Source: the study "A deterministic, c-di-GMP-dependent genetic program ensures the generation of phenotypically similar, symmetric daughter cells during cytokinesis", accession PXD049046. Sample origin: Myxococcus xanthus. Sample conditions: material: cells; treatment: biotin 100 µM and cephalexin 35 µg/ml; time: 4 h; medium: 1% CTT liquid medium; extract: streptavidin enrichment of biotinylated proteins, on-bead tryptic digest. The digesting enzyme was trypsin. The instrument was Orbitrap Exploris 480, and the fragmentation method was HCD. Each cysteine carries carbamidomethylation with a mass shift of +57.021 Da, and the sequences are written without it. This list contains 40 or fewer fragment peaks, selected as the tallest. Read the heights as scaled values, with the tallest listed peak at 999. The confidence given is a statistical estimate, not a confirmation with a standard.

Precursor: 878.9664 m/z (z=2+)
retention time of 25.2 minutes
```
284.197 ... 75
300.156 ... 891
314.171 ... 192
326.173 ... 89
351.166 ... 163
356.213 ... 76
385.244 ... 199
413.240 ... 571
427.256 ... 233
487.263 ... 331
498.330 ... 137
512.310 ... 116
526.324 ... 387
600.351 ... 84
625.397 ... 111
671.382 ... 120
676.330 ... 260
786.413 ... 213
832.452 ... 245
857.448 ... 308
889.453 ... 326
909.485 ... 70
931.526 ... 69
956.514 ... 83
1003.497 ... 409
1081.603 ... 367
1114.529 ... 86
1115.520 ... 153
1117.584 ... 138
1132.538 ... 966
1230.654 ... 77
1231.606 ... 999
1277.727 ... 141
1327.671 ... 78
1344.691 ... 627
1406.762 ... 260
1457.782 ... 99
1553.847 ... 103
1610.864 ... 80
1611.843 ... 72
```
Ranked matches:
1. VAEILVENGRPVEFGQ [99%]
Formula: C78H125N21O25
Precursor error: +1.5 ppm
Bonds covered: 11 of 15
Measured neutral mass: 1755.918 Da
Residues the ladder does not order: V1-E3, G9-R10, P11-V12
Peak annotations: 300.16: b3 | 314.17: AEI internal | 326.17: PVE internal | 351.17: y3 | 385.24: a4 | 413.24: b4 | 427.26: AEIL internal | 498.33: a5 | 526.32: b5 | 625.40: b6 | 676.33: y6 | 889.45: y8 | 1003.50: y9 | 1081.60: b10 | 1114.53: y10-H2O | 1115.52: y10-NH3 | 1132.54: y10 | 1231.61: y11 | 1277.73: b12 | 1327.67: y12-NH3 | 1344.69: y12 | 1406.76: b13 | 1457.78: y13 | 1553.85: b14 | 1610.86: b15